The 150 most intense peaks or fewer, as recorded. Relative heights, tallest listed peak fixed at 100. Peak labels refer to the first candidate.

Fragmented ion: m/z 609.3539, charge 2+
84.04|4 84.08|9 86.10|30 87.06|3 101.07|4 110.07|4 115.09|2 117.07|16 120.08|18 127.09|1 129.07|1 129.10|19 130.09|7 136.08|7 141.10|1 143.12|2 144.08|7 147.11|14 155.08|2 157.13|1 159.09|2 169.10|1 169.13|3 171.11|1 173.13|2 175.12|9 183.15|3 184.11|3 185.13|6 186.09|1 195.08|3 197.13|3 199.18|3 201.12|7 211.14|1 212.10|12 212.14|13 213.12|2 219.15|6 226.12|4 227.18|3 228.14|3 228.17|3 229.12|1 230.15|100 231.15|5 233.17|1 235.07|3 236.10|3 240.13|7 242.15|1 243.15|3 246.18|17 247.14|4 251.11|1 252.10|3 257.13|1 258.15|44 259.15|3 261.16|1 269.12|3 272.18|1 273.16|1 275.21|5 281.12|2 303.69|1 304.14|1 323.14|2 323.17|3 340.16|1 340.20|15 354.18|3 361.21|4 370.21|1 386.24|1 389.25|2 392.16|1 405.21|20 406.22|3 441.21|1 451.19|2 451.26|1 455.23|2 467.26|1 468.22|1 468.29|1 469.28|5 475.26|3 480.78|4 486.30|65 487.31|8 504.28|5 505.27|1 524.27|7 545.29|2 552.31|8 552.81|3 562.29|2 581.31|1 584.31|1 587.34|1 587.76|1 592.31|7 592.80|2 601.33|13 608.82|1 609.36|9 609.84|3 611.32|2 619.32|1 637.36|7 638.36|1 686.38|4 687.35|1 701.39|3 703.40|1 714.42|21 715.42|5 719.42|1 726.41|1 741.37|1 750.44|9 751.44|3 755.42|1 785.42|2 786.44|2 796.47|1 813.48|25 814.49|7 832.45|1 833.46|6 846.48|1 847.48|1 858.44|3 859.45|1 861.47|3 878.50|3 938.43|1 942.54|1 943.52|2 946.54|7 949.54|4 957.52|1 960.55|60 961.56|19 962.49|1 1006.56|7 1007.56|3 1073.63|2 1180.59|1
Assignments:
147.11  y1
275.21  y2
389.25  y3
486.30  y4
601.33  y5
714.42  y6
813.48  y7
960.55  y8
480.78  y8++
1073.63  y9
258.15  b2
405.21  b3
504.28  b4
129.10  y1-H2O
130.09  y1-NH3
468.29  y4-H2O
469.28  y4-NH3
584.31  y5-NH3
942.54  y8-H2O
943.52  y8-NH3
240.13  b2-H2O
117.07  a1
230.15  a2
184.11  PN-CO internal
201.12  ID-CO internal
212.10  PN internal
219.15  FV-CO internal
229.12  ID internal
233.17  LF-CO internal
243.15  NK internal
247.14  FV internal
261.16  LF internal
340.20  PNK internal
455.23  DPNK internal
475.26  FVID internal
84.08  Imm-K-NH3
86.10  Imm-L/I
87.06  Imm-N
120.08  Imm-F
231.15  a2 13C
259.15  b2 13C
406.22  b3 13C
487.31  y4 13C
715.42  y6 13C
814.49  y7 13C
961.56  y8 13C
Match: (+57.02)-SLFVIDPNKK
Confidence in the match: likely
Next best: none
Neutral mass: 1216.693 Da

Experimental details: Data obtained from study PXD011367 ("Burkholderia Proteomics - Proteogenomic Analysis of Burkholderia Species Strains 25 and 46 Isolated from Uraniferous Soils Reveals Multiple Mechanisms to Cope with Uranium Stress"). The origin of the sample is Burkholderia sp. H5.7(2011). Recorded for this sample: strain: SRS-46; genome: SAMN08567954; material: cells; treatment: untreated (no uranium); dose: 0 µM uranium; time: 1 day; medium: 4 M medium with 0.04% yeast extract. Protein cleavage by trypsin. Mass spectrometer used: Q Exactive.